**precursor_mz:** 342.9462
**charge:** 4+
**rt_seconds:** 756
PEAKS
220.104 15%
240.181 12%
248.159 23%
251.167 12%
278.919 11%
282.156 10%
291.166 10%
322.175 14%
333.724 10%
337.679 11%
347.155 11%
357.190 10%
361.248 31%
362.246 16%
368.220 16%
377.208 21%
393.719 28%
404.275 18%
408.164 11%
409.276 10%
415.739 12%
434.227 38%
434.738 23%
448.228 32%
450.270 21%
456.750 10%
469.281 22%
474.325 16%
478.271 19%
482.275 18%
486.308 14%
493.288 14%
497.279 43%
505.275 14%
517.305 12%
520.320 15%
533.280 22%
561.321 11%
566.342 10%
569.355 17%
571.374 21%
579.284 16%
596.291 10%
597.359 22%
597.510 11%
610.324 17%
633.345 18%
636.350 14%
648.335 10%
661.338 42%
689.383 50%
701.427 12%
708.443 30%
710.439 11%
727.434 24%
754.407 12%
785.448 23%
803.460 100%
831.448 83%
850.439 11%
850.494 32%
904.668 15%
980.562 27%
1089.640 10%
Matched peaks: 248.16 [y2 +TK] | 361.25 [y3 +L] | 474.33 [y4 +L] | 708.44 [y6 +PH] | 533.28 [b4] | 661.34 [b5 +Q] | 448.23 [b7++ +PH] | 561.32 [b9++ +LL] | 322.18 [b5-H2O++] | 831.45 [b7-CH4SO] | 633.35 [a5]
Rank 1: RKTM(ox)QPHLLTK
Est. probability: 98%
Mods: oxidation on M4; Elemental formula: C59H105N19O16S; Share of listed intensity explained: 25%; Protein: Envoplakin (EVPL, Q92817); Location: 1007-1017; Protein's organism: Homo sapiens; Residues the ladder does not order: R1-M4, P6-H7, T10-K11

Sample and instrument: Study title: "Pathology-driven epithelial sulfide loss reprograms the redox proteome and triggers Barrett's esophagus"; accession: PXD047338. This one is from Homo sapiens. Sample conditions: material: esophageal biopsy. The digestion used trypsin. Note that the instrument was timsTOF Pro 2.